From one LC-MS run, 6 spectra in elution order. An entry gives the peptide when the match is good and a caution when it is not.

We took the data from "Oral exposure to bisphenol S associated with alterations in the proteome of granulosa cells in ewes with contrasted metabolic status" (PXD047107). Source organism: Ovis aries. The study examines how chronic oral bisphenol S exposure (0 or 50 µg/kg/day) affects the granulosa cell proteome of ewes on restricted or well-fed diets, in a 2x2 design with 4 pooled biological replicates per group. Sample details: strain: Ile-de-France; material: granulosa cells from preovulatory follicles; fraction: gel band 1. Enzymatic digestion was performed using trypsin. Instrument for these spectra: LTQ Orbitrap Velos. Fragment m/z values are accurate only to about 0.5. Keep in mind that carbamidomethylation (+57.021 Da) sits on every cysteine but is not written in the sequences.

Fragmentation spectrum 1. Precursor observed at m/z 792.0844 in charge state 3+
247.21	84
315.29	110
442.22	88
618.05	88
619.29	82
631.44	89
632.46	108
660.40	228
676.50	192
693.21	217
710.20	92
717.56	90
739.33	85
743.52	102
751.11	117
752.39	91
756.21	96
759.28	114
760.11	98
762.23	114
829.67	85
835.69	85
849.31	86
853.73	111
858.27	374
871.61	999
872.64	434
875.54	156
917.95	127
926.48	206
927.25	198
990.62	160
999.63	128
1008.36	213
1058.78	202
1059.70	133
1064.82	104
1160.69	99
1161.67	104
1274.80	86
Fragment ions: y8 at 871.61, y8 isotope at 872.64, y17^2+ at 858.27, b5 at 660.40, y13^2+ at 693.21, y19^2+ at 1008.36, y18^2+ at 926.48, b9 at 990.62, b8 at 875.54, y9 at 999.63, y21^3+ at 759.28, y3-H2O at 315.29, a5 at 632.46, y20^2+ at 1064.82, b14-H2O^2+ or b21^3+ at 743.52, b11 at 1160.69, y20^3+ at 710.20, b14^2+ at 752.39, b6 at 717.56, b12 at 1274.80, y16^2+ at 829.67, b2 at 247.21
Possible peptides: {"VFIYHGSAN[Deamidated]GINTKPTQVLEGK": "95%"}

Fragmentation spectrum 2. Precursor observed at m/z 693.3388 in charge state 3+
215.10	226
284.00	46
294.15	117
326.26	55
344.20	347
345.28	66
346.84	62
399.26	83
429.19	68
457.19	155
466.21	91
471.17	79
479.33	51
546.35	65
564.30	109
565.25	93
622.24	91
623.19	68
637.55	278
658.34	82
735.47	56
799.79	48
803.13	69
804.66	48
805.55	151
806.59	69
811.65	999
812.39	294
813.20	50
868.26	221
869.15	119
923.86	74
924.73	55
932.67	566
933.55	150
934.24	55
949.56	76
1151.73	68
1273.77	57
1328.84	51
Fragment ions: y15^2+ at 811.65, y17^2+ at 932.67, b3 at 344.20, b8 at 812.39, b12^2+ at 637.55, b2 at 215.10, y16^2+ at 868.26, b4 at 457.19, y7 at 805.55, y2 at 294.15, y4 at 466.21, b9 at 949.56, y7 isotope at 806.59, a4 at 429.19, y6^2+ at 346.84, b12 at 1273.77, b3-H2O at 326.26, b8 isotope at 813.20
Possible peptides: {"TLEIPGNSDPNIIPEGDFK with a sodium ion in place of a proton (+21.982 Da) (unlocalised)": "90%"}

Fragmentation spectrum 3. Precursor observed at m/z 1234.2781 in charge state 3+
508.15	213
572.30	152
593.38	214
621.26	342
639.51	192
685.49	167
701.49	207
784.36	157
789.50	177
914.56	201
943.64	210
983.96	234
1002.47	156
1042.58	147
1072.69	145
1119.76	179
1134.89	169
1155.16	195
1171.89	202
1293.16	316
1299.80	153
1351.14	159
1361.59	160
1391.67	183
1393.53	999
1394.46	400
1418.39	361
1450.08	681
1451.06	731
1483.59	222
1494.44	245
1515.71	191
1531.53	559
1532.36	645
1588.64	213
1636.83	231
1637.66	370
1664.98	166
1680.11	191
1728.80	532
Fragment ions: y26^2+ at 1393.53, y27^2+ at 1450.08, y28^2+ at 1531.53, b32^2+ at 1728.80, y17^2+ at 983.96, y30^2+ at 1636.83, y29^2+ at 1588.64, y8 at 943.64, y6 at 701.49, y10 at 1171.89, b8 at 914.56, y21^2+ at 1155.16, y14 at 1680.11, b13 at 1391.67, y20^2+ at 1119.76, b7-NH3 at 784.36, y5 at 572.30, y9 at 1042.58
Possible peptides: {"VVDNPIYLSDM[Oxidation]GAALTGAESHELQ[Deamidated]EVLEETNIPK with an M+1 precursor": "80%", "VVDNPIYLSDM[Oxidation]GAALTGAESHELQEVLEETNIPK with an M+2 precursor": "10%"}

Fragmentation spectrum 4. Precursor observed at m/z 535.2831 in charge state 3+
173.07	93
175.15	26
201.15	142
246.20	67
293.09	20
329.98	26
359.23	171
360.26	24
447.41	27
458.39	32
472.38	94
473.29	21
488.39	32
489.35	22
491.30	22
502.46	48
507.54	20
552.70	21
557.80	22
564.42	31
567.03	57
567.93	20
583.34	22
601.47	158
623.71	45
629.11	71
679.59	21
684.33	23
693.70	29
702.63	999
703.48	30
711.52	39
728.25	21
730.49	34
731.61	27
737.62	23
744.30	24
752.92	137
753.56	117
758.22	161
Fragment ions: nothing assigned
Possible peptides: unassigned

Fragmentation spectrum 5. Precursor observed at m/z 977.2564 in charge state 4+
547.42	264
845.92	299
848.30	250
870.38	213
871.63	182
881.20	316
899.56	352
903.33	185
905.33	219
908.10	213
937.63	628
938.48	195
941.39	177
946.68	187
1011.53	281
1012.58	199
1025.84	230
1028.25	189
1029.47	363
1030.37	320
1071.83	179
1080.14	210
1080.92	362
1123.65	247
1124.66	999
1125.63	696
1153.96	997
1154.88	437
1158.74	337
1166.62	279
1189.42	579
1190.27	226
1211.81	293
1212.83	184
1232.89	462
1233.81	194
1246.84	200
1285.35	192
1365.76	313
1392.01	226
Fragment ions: b10 at 1124.66, y21^2+ at 1153.96, b10 isotope at 1125.63, y17^2+ at 937.63, y22^2+ at 1189.42, y23^2+ at 1232.89, y19^2+ at 1029.47, y7 at 899.56, y16^2+ at 881.20, b11 at 1211.81, b9 at 1011.53, y10-H2O at 1166.62, y4 at 547.42, y20^2+ at 1080.14, b9 isotope at 1012.58, b11 isotope at 1212.83
Possible peptides: {"ADIFLHENALSTQSAFTLAIAAYALSLGDKSHPQFR with an M+2 precursor": "75%", "ADIFLHEN[Deamidated]ALSTQSAFTLAIAAYALSLGDKSHPQFR with an M+1 precursor": "10%"}

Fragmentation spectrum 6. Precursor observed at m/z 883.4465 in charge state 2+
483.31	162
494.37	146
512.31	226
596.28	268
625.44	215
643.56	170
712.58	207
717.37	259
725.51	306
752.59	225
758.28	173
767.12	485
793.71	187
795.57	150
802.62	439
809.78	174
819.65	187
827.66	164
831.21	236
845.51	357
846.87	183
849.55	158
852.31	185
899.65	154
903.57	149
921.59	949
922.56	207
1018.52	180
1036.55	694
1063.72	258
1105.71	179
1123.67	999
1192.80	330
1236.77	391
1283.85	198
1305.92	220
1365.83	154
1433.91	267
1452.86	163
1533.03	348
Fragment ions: y11 at 1123.67, y9 at 921.59, y10 at 1036.55, y12 at 1236.77, b8 at 845.51, b14 at 1533.03, b11 at 1192.80, y7 at 725.51, b13 at 1433.91, b5-H2O at 512.31, b12 at 1305.92, b6-H2O at 625.44, b7-H2O at 712.58, y9 isotope at 922.56, y11-H2O at 1105.71, b6 at 643.56, b8-H2O at 827.66, y14 at 1452.86, y13 at 1365.83, y9-H2O at 903.57
Possible peptides: {"SLLSELSDPVELQVAGS plus a sodium ion in place of a proton (+21.982 Da), site not determined": "90%"}